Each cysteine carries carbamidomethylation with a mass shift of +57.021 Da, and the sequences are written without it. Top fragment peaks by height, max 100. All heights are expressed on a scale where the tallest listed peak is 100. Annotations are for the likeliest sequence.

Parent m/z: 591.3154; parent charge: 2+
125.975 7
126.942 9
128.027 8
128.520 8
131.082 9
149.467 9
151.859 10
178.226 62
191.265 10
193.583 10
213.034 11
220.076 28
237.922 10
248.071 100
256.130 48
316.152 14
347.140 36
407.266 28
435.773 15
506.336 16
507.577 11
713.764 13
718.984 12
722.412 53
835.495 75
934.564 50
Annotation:
y3: 407.266
y4: 506.336
y6: 722.412
y7: 835.495
y8: 934.564
b2: 248.071
b3: 347.140
a2: 220.076
int(SEV): 316.152
First choice: SCVISEVFLK
Certainty: 0.99
Next best: none
Elemental formula: C53H88N12O16S
Precursor error: +0.0 ppm
Explained intensity: 60%
Bond coverage: 5 of 9
Stretches of unproven order: S1-C2, S5-E6, F8-K10

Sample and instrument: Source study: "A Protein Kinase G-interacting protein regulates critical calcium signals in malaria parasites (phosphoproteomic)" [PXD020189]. The origin of the sample is Plasmodium berghei ANKA. The sample: strain: ANKA. The digest was prepared with trypsin. MS/MS acquired on Orbitrap Fusion Lumos.